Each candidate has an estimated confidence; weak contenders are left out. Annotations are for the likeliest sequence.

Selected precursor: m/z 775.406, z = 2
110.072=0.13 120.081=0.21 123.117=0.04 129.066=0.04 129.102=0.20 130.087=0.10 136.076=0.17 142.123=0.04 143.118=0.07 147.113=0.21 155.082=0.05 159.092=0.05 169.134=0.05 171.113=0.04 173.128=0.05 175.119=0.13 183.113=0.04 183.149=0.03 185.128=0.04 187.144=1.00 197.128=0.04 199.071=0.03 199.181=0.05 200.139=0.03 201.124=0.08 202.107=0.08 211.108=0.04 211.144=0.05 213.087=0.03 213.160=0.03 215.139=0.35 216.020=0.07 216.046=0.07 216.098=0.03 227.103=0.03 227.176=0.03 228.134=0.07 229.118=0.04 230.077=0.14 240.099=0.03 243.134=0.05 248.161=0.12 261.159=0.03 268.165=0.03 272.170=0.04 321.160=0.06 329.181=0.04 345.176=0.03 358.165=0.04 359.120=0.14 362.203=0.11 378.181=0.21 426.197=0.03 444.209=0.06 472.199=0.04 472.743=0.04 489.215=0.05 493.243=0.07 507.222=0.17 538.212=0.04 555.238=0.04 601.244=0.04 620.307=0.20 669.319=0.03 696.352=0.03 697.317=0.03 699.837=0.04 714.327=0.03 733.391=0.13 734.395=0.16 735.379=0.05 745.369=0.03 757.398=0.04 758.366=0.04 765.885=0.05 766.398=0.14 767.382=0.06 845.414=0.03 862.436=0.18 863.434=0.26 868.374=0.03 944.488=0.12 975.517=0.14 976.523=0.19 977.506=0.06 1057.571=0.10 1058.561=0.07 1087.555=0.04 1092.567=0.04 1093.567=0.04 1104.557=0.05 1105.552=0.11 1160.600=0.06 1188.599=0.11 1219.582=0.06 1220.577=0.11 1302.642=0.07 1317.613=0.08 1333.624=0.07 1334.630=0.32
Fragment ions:
y7 863.43
Imm-F 120.08
y1 147.11
y1-H2O 129.10
precursor-H2O^2 766.40
b7 944.49
y2 248.16
b9 1188.60
y3 362.20
y1-NH3 130.09
b8 1057.57
y4 493.24
b10 1302.64
y6 735.38
b7^2 472.74
y3-NH3 345.18
y7-H2O 845.41
Peptide call: [Acetyl]-LLRDFQELMNTK
Confidence: 0.50
Not ruled out: none found
Neutral mass: 1548.797 Da

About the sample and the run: Sample organism: Mus musculus. Sample conditions: strain: C57BL/6; material: jejunum enterocytes. The protease used was trypsin. Which fragmentation method? HCD.